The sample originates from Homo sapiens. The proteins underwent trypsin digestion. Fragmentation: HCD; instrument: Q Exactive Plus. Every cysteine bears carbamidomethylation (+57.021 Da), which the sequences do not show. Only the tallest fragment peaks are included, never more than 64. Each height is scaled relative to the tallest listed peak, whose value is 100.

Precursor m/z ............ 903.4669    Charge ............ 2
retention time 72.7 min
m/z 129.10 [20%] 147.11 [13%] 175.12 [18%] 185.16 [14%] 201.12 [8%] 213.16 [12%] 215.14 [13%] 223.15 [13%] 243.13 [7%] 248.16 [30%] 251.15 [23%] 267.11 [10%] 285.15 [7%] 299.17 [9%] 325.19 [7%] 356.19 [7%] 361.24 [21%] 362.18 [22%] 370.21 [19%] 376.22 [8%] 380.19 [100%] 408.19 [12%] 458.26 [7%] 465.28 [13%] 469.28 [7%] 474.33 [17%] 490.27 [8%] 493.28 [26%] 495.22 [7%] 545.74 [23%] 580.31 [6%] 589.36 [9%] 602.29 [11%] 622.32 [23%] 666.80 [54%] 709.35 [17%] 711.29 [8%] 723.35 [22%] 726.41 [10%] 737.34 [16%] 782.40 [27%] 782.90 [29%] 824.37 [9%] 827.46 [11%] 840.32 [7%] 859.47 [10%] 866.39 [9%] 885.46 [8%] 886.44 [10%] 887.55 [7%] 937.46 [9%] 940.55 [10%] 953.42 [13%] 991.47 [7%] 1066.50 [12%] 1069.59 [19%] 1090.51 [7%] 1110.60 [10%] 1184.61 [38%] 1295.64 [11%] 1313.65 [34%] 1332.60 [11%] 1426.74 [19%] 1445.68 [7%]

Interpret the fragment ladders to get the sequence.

For precursor m/z 903.4669 and charge 2+: neutral mass 1804.919 Da.

Starting from water plus a proton (19.018), the y series reads from the C-terminus:
y1 147.11: +128.09 = K
y2 248.16: +101.05 = T
y3 361.24: +113.08 = L/I
y4 474.33: +113.09 = L/I
y5 589.36: +115.03 = D
y6 726.41: +137.05 = H
y7 827.46: +101.05 = T
y8 940.55: +113.09 = L/I
y9 1069.59: +129.04 = E
y10 1184.61: +115.02 = possibly D
y11 1313.65: +129.04 = E
y12 1426.74: +113.09 = L/I
MH+ minus the last y ion: 379.19 = a gap, left open

The b ladder begins at 1.007 (a proton) and is read from the N-terminus:
b2 243.13: +242.12 = possibly E + L/I, or K + N
b3 380.19: +137.06 = H
b4 493.28: +113.09 = L/I
b5 622.32: +129.04 = E
b6 737.34: +115.02 = possibly D
b7 866.39: +129.05 = E
b? 1332.60: +466.21 = a gap, left open
b? 1445.68: +113.08 = L/I
Going from the last b ion to the whole peptide (MH+ minus water): 342.24 = a gap, left open

Putting the steps together: {242.12}HLE{115.02}ELTHDLLTK. This is not a full sequence. L = Leu or Ile.

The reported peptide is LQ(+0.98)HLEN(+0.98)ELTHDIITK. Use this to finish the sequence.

Gap 242.12 -> LQ(+0.98) (242.127)
Gap 115.02 -> N(+0.98) (115.027)
Calculated mass 1804.921 Da; observed 1804.919 Da.

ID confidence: 0.98
Peak labels:
  147.11 y1
  248.16 y2
  361.24 y3
  474.33 y4
  589.36 y5
  726.41 y6
  827.46 y7
  940.55 y8
  1069.59 y9
  1184.61 y10
  1313.65 y11
  1426.74 y12
  782.40 y13 2+
  243.13 b2
  380.19 b3
  493.28 b4
  622.32 b5
  737.34 b6
  866.39 b7
  1332.60 b11
  666.80 b11 2+
  1445.68 b12
  723.35 b12 2+
  129.10 y1-H2O
  1295.64 y11-H2O
  362.18 b3-H2O
  215.14 a2
  465.28 a4
  709.35 a6
  223.15 internal HL-CO
  251.15 internal HL
  267.11 internal Q(+0.98)H
  782.90 y13 2+ isotope